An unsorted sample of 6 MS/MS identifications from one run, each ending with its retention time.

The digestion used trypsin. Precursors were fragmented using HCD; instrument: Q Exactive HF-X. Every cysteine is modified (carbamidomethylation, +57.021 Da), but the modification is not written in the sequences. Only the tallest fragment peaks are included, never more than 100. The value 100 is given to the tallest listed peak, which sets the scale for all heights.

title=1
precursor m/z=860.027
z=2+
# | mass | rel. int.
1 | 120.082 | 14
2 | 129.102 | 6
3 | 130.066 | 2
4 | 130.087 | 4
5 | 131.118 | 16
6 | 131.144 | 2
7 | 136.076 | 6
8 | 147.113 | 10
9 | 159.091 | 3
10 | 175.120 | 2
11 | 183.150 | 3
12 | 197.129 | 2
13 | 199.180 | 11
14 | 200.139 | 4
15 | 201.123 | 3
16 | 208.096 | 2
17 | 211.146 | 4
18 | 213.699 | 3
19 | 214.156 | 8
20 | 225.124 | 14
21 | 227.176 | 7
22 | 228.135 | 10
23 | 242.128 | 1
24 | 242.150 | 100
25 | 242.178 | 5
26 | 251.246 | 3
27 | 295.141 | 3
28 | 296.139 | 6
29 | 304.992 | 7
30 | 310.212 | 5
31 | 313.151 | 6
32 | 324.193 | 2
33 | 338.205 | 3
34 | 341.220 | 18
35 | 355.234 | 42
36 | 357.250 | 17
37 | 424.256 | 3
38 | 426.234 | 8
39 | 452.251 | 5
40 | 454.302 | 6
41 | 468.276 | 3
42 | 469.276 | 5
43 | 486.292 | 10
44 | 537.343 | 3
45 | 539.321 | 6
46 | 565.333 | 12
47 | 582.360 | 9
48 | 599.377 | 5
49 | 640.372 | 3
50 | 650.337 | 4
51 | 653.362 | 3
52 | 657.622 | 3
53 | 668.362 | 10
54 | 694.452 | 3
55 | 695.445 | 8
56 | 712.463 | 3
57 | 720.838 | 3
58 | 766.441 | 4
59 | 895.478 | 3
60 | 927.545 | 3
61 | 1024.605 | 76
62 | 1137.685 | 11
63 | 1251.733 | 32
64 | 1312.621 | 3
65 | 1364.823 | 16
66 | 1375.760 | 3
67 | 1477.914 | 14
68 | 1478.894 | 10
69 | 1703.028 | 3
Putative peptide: LQIINLPSQLIEPLK (confidence 0.99)
Fragment annotation: 129.102: y1-H2O, 130.087: y1-NH3, 147.113: y1, 183.150: internal-LP-CO, 199.180: internal-II-CO, 200.139: internal-IN-CO, 211.146: internal-LP, 214.156: a2, 225.124: b2-NH3, 227.176: internal-II, 228.135: internal-IN, 242.150: b2, 295.141: internal-PSQ-H2O, 313.151: internal-PSQ, 338.205: b3-NH3, 341.220: internal-IIN, 355.234: b3, 357.250: y3, 426.234: internal-LPSQ, 454.302: internal-IINL, 469.276: internal-QIIN, 486.292: y4, 539.321: internal-PSQLI, 565.333: b5-NH3, 582.360: b5, 599.377: y5, 668.362: internal-PSQLIE, 694.452: y6-H2O, 695.445: b6, 712.463: y6, 927.545: y8, 1024.605: y9, 1137.685: y10, 1251.733: y11, 1364.823: y12
RT: 93.0 min

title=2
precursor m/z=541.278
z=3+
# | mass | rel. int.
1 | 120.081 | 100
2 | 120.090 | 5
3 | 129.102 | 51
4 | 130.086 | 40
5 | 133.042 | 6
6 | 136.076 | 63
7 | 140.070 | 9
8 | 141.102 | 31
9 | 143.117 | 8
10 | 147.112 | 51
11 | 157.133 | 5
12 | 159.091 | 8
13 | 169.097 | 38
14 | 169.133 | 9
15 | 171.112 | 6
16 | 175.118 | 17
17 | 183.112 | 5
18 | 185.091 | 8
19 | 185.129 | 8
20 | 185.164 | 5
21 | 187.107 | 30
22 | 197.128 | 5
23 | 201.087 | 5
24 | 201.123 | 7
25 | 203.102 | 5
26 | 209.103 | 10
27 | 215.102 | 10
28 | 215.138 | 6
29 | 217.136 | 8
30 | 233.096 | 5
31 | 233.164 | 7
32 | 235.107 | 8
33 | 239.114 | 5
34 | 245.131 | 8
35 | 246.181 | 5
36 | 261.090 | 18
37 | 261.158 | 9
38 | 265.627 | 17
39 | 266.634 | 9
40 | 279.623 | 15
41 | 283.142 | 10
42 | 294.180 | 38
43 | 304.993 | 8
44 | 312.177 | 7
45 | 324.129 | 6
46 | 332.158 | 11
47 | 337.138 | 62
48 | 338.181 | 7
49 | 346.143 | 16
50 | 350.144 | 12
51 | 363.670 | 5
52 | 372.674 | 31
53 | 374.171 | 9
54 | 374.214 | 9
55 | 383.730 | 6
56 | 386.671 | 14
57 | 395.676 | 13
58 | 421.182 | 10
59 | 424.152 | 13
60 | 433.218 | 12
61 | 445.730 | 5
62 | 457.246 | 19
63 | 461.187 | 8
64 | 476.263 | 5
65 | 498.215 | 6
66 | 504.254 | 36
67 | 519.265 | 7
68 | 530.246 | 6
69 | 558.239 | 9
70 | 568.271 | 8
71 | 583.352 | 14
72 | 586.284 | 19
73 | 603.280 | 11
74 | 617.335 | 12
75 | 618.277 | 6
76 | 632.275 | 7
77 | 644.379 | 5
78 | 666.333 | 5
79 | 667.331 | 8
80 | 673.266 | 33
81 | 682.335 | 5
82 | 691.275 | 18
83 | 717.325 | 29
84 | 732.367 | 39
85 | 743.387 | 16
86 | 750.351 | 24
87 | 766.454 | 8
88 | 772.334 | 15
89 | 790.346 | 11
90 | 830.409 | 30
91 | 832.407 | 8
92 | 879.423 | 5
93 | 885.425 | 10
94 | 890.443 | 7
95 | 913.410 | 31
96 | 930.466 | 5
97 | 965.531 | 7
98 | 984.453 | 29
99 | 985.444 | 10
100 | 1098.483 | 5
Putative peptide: RFEALDFCSHIVK (confidence 0.99)
Fragment annotation: 120.081: imm. F, 129.102: y1-H2O, 130.086: y1-NH3, 133.042: imm. C(cam), 147.112: y1, 246.181: y2, 338.181: internal-SHI, 433.218: b3, 445.730: y7^2, 498.215: internal-CSHI, 504.254: b4, 583.352: y5, 617.335: b5, 632.275: b10^2, 732.367: b6, 743.387: y6, 879.423: b7, 890.443: y7
RT: 61.0 min

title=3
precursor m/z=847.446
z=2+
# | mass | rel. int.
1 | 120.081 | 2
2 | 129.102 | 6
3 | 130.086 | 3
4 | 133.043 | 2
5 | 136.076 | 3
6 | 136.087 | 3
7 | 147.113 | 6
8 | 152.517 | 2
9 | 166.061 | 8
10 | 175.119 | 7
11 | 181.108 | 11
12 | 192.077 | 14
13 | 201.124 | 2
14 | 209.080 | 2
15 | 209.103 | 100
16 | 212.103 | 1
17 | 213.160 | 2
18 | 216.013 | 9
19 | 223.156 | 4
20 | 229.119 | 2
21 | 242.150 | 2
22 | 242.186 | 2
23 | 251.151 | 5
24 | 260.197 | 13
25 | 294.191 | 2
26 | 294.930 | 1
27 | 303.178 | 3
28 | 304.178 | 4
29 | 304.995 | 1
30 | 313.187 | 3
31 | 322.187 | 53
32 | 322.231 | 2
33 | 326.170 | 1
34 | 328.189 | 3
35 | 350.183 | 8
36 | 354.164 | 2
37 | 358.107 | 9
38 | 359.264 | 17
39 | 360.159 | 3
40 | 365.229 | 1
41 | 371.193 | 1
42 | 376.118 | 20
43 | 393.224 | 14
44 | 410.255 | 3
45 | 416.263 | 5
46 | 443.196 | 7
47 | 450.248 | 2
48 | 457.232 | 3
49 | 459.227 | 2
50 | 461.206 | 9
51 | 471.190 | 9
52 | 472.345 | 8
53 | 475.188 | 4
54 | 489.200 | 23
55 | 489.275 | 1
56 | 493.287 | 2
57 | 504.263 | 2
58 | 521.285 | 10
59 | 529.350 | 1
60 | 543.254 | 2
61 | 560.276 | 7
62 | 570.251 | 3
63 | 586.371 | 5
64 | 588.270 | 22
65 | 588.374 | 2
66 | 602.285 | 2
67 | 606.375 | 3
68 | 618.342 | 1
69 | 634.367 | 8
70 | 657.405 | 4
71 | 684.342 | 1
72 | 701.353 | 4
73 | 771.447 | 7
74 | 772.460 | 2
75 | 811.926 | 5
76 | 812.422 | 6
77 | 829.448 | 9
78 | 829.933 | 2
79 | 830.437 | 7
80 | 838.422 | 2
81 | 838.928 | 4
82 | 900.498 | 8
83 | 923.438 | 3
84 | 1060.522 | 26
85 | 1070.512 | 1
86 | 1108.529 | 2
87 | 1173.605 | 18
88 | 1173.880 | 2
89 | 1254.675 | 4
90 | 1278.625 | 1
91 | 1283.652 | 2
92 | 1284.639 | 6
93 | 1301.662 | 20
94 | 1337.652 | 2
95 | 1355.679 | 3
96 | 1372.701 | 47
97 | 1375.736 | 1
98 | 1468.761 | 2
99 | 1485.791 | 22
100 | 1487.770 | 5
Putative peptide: AHIAQLCENAGLLQR (confidence 0.99)
Fragment annotation: 133.043: imm. C(cam), 175.119: y1, 181.108: a2, 209.103: b2, 223.156: internal-HI-CO, 242.150: internal-QL, 251.151: internal-HI, 294.191: a3, 303.178: y2, 304.178: b3-H2O, 313.187: internal-IAQ, 322.187: b3, 365.229: a4, 393.224: b4, 416.263: y3, 450.248: internal-HIAQ, 493.287: a5, 521.285: b5, 529.350: y4, 586.371: y5, 606.375: a6, 634.367: b6, 657.405: y6, 771.447: y7, 811.926: y14^2, 812.422: y14^2 iso1, 838.928: parent-NH3^2, 900.498: y8, 923.438: b8, 1060.522: y9, 1108.529: b10, 1173.605: y10, 1278.625: b12, 1283.652: y11-H2O, 1284.639: y11-NH3, 1301.662: y11, 1355.679: y12-NH3, 1372.701: y12, 1468.761: y13-NH3, 1485.791: y13
RT: 54.2 min

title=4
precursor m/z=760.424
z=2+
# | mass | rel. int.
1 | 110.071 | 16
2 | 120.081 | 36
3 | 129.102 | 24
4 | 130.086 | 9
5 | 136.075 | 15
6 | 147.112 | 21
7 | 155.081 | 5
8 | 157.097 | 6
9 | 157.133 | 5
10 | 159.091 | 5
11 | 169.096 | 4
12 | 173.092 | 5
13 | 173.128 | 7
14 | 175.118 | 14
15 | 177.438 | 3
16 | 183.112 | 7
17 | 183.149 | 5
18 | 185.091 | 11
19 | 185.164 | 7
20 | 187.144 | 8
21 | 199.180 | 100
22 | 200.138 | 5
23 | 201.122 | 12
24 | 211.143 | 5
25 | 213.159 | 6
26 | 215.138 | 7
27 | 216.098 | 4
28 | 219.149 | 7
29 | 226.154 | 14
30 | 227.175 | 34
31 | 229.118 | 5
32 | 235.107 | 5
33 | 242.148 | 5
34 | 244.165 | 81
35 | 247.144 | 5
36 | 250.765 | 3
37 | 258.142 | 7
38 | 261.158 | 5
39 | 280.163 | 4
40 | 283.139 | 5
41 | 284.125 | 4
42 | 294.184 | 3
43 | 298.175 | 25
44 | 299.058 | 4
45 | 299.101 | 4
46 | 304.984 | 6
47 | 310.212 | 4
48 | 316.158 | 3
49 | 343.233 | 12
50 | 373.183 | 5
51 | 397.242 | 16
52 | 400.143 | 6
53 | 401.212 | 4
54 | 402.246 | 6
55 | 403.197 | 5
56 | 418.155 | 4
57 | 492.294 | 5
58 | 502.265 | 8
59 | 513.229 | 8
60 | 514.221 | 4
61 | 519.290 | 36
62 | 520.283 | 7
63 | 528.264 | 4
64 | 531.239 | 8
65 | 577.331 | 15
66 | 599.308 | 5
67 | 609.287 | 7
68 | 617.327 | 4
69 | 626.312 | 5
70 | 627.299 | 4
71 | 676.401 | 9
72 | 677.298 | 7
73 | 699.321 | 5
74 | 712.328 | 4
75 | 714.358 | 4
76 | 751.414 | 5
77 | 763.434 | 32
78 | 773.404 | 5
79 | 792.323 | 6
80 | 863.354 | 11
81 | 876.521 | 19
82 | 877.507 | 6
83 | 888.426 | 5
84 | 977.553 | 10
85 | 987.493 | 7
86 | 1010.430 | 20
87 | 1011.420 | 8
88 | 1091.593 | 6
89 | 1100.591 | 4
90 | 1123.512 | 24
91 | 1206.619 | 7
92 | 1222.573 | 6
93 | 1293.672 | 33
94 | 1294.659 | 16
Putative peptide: LLSDNTLSVSFVPK (confidence 0.99)
Fragment annotation: 120.081: imm. F, 129.102: y1-H2O, 130.086: y1-NH3, 147.112: y1, 173.128: internal-LS-CO, 183.112: internal-LS-H2O, 187.144: internal-TL-CO, 199.180: a2, 201.122: internal-LS, 215.138: internal-TL, 216.098: internal-NT, 219.149: internal-FV-CO, 226.154: y2-H2O, 227.175: b2, 235.107: internal-SF, 244.165: y2, 247.144: internal-FV, 343.233: y3, 418.155: internal-SDNT, 577.331: y5, 626.312: b6-H2O, 627.299: b6-NH3, 676.401: y6, 751.414: parent-H2O^2, 763.434: y7, 876.521: y8, 977.553: y9, 1091.593: y10, 1206.619: y11, 1293.672: y12
RT: 75.9 min

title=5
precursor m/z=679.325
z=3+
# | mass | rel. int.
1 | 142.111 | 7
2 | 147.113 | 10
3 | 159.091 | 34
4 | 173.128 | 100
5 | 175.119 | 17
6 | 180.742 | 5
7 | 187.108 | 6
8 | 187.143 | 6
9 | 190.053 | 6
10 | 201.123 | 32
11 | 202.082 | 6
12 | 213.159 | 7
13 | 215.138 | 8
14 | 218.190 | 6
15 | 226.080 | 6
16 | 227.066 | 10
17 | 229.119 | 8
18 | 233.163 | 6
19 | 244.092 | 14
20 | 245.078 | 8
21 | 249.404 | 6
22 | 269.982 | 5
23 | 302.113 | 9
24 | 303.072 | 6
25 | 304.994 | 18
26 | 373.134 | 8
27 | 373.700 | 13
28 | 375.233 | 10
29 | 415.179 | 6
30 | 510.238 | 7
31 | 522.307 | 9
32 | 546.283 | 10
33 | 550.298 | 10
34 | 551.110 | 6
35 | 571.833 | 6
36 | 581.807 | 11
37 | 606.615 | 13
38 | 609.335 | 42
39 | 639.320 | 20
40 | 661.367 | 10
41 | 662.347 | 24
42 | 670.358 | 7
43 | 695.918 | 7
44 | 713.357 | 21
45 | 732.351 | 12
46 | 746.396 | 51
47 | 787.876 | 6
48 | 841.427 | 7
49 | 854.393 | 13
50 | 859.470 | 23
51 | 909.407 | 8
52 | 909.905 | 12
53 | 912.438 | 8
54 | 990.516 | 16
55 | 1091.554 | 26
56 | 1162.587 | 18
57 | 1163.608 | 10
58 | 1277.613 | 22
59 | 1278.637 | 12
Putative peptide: SLQDEWDATMLHSFSLR (confidence 0.99)
Fragment annotation: 159.091: imm. W, 173.128: a2, 175.119: y1, 201.123: b2, 227.066: internal-DE-H2O, 244.092: internal-QD, 245.078: internal-DE, 302.113: internal-WD, 373.134: internal-QDE, 373.700: y6^2, 375.233: y3, 522.307: y4, 546.283: y9^2, 581.807: y10^2, 609.335: y5, 639.320: y11^2, 732.351: y12^2, 746.396: y6, 787.876: y13-H2O^2, 854.393: y14^2, 859.470: y7, 909.407: y15-H2O^2, 909.905: y15-NH3^2, 990.516: y8, 1091.554: y9, 1162.587: y10, 1277.613: y11
RT: 87.5 min

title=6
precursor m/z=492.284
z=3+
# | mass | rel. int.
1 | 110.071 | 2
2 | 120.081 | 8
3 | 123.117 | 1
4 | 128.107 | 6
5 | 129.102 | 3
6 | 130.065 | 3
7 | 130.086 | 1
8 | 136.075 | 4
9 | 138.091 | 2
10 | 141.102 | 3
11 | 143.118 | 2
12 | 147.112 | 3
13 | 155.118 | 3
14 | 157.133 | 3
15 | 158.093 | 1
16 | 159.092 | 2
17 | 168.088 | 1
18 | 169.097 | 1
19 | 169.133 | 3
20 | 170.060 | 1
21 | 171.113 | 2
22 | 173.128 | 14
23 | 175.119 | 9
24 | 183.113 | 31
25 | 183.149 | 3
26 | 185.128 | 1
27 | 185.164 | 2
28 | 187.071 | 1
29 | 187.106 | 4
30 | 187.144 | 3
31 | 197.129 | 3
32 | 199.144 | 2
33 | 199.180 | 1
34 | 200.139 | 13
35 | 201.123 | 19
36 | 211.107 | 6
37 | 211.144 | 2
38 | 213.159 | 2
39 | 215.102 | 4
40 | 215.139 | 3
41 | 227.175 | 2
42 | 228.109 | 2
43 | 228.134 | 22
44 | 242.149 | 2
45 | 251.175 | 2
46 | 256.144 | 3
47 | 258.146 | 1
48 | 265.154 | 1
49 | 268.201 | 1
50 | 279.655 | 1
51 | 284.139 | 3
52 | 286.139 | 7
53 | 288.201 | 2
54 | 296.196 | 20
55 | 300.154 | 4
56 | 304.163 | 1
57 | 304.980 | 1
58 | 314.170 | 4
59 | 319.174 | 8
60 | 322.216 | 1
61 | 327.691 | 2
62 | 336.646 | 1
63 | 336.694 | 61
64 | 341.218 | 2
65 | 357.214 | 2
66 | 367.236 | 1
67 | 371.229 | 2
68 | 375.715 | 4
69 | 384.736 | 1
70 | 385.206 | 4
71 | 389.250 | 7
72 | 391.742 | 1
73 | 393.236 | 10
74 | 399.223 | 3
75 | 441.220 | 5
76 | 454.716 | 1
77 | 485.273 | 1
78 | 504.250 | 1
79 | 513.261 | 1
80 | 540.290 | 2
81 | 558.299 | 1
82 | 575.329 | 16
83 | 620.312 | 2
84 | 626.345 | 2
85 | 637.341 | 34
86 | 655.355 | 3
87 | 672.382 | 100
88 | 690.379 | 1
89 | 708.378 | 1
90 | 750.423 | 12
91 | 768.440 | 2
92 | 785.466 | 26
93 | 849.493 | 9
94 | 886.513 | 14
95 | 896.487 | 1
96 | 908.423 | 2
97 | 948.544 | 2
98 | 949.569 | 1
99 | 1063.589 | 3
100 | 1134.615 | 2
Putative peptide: LNIADVVLPVHER (confidence 0.99)
Fragment annotation: 110.071: imm. H, 158.093: y1-NH3, 175.119: y1, 200.139: a2, 211.107: b2-NH3, 228.134: b2, 286.139: internal-ADV, 300.154: internal-IAD, 304.163: y2, 314.170: internal-DVV, 319.174: y5^2, 341.218: b3, 375.715: y6^2, 385.206: internal-ADVV, 399.223: internal-IADV, 441.220: y3, 540.290: y4, 620.312: y5-NH3, 626.345: b6, 637.341: y5, 750.423: y6, 849.493: y7, 1063.589: y9, 1134.615: y10
RT: 75.1 min